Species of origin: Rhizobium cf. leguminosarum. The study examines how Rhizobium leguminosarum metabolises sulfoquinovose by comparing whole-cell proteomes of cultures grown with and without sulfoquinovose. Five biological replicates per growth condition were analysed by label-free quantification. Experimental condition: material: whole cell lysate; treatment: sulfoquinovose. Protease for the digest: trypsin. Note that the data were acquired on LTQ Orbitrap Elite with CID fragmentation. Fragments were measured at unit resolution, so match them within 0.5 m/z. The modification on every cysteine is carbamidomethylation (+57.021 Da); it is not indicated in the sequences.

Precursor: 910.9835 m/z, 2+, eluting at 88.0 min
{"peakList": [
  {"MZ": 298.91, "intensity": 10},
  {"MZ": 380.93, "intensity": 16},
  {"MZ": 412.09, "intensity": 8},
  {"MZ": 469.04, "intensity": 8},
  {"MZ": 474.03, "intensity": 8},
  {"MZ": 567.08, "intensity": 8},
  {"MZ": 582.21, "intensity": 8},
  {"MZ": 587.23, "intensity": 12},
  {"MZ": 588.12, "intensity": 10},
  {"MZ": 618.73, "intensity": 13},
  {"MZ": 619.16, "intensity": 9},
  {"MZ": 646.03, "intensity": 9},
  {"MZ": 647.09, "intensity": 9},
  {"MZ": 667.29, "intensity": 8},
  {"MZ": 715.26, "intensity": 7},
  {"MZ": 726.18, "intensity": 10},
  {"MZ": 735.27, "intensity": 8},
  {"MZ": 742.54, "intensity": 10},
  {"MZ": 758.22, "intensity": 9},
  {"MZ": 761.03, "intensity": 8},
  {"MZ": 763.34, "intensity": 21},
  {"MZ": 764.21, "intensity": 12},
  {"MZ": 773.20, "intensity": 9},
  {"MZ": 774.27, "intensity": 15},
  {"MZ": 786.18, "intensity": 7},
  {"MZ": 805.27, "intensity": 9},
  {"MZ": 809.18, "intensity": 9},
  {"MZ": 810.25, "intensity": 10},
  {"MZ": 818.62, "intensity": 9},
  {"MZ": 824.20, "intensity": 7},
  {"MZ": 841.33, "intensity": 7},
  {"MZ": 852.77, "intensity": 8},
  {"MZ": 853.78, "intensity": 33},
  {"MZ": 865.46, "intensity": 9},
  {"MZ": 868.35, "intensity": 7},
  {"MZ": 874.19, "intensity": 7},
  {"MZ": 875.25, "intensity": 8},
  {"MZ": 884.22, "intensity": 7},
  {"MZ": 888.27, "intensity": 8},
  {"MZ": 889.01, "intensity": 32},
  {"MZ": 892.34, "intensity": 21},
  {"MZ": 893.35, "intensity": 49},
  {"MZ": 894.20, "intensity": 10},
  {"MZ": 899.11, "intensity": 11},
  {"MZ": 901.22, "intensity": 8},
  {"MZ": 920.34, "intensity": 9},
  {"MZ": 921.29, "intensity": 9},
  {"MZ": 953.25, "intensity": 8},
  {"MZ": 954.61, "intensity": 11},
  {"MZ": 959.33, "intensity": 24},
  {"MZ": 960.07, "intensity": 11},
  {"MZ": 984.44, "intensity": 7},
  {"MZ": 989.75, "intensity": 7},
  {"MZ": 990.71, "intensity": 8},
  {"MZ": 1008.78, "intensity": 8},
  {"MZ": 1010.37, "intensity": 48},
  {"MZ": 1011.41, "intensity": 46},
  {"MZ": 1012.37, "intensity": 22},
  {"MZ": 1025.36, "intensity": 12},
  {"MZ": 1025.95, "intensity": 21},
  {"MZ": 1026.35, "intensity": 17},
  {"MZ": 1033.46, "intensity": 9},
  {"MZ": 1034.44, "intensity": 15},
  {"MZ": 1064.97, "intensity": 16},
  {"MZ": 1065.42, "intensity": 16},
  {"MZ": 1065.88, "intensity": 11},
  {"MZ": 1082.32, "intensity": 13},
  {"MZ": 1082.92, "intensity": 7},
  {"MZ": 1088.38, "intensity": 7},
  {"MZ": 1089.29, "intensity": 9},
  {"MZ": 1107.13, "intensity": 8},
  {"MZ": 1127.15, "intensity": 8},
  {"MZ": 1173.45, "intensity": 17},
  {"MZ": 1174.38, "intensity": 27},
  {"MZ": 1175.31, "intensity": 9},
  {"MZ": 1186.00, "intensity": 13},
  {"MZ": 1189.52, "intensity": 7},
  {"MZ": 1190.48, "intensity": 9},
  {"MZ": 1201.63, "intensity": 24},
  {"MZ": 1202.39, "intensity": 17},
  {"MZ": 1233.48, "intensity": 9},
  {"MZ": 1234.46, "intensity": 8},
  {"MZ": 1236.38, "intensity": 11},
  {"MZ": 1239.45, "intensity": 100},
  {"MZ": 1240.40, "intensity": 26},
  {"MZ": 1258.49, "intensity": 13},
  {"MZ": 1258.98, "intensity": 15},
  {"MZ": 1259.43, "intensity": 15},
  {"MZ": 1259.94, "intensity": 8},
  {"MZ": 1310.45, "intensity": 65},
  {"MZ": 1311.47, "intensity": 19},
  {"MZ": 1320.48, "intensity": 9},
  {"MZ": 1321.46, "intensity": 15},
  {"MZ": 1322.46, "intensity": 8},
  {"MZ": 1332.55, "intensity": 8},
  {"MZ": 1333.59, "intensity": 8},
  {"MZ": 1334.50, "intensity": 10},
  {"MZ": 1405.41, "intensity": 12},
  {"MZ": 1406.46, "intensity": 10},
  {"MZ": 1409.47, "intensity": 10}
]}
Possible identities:
1) AINLVAPSTLDDLWHR (0.90)
Calculated monoisotopic mass: 1819.9581 Da
Mass error: -3.1 ppm
Measured neutral mass: 1819.952 Da
Residues whose order the peaks leave open: A1-L4, P7-T9, D12-R16
Annotation:
y5 726.18
y6 841.33
y7 954.61
y10 1239.45
y11 1310.45
b4 412.09
b6 582.21
y10 isotope 1240.40
y11 isotope 1311.47